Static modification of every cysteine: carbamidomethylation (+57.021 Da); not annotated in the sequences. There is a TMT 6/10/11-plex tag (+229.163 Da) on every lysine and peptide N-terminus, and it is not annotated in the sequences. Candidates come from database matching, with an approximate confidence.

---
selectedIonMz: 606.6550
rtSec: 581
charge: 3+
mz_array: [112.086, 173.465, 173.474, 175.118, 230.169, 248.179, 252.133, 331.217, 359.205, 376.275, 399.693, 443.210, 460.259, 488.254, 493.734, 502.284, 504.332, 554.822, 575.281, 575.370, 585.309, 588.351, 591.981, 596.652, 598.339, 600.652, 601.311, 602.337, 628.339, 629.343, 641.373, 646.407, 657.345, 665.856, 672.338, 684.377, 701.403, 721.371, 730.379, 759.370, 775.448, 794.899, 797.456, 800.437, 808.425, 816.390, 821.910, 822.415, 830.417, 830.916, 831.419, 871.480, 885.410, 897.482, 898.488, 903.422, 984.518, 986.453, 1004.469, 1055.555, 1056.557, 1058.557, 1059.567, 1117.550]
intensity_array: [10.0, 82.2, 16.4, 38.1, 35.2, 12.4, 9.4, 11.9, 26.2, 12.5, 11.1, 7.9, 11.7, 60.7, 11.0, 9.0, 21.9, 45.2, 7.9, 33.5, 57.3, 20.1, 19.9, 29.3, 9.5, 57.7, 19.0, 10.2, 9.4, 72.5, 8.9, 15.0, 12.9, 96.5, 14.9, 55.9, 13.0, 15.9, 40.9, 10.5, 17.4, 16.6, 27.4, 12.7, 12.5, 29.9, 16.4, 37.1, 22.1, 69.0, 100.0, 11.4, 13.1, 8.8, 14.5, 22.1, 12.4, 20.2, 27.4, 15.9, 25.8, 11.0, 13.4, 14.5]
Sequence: EEPSSGSTLVSRPSR (0.99)
PTMs: only the fixed ones; Chemical formula: C72[13C]4H129N22[15N]O28; Calculated monoisotopic mass: 1816.9482 Da; Precursor error: -2.8 ppm; Explained intensity: 47%; Backbone bonds with an ion: 11 of 14; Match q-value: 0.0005; Source protein: BAH domain-containing protein (CTHT_0057400, G0SCI9); Precursor neutral mass: 1816.943 Da; Residues whose order the peaks leave open: E1-E2, S11-R12, P13-S14
Matched peaks: 665.856 [y13++]; 488.254 [b2]; 600.652 [precursor-H2O+++]; 585.309 [b3]; 684.377 [y6-NH3]; 730.379 [b12++]; 175.118 [y1]; 822.415 [b14++]; 230.169 [whole tag]; 816.390 [b6]; 797.456 [y7-NH3]; 1004.469 [b8]; 359.205 [y3]; 903.422 [b7]; 986.453 [b8-H2O]; 721.371 [b12-H2O++]; 672.338 [b4]; 1117.550 [b9]; 885.410 [b7-H2O]; 701.403 [y6]; 657.345 [y13-NH3++]; 331.217 [a1]; 460.259 [a2]; 759.370 [b5]; 602.337 [y5]; 112.086 [imm(R-NH3)]

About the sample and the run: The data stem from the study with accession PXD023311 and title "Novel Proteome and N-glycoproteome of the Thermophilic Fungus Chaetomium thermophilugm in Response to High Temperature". Species of origin: Thermochaetoides thermophila. Conditions of this sample: strain: CGMCC 3.17990; material: mycelium; medium: CCM medium; time: 3 days growth; temperature: 30, 50 and 55 °C mixed in one TMT set; fraction: 12. Enzyme used for proteolysis: trypsin. Spectra were recorded on Q Exactive Plus using HCD fragmentation.